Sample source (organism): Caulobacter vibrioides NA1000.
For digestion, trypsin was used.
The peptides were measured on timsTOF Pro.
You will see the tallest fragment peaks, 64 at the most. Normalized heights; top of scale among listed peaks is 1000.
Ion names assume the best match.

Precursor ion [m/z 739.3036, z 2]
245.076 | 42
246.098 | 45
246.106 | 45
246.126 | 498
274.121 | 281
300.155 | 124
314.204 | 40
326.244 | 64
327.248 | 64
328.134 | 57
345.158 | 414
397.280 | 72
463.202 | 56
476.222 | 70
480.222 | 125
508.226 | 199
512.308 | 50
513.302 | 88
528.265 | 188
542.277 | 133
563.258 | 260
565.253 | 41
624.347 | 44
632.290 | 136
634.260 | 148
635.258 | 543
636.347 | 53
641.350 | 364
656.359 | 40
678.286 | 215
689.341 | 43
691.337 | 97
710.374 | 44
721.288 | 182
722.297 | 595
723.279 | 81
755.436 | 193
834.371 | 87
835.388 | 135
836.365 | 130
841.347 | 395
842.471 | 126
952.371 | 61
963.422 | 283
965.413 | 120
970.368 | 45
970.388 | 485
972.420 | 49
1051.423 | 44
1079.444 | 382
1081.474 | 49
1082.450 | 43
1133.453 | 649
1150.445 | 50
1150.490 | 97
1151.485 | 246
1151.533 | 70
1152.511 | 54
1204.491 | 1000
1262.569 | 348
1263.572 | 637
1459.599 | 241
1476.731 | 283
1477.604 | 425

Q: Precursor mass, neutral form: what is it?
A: Multiplying (m/z − 1.00728) by 2 gives a neutral mass of 1476.593 Da.

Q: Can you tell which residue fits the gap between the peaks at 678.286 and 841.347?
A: The residue mass of tyrosine (Y) is 163.063, which matches the gap of 163.061.

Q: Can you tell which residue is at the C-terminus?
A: Arginine, written R.

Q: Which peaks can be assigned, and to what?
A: 476.222 y3 +WDR, 563.258 y4 +S, 678.286 y5 +D, 841.347 y6 +Y, 970.388 y7 +E, 1133.453 y8 +Y, 1204.491 y9 +A, 274.121 b2 +C[+57.0215]I, 345.158 b3 +A, 508.226 b4 +Y, 952.371 y7-H2O, 246.126 a2, 1477.604 precursor

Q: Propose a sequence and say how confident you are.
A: C[+57.0215]IAYEYDSWDR
Estimated confidence: 99%
Looks chimeric with: VILADEISPDSC[+57.0215]R (2+, m/z 737.86): 326.244 b3, 397.280 b4, 512.308 b5, 634.260 y5, 641.350 b6, 721.288 y6, 834.371 y7, 963.422 y8, 1262.569 y11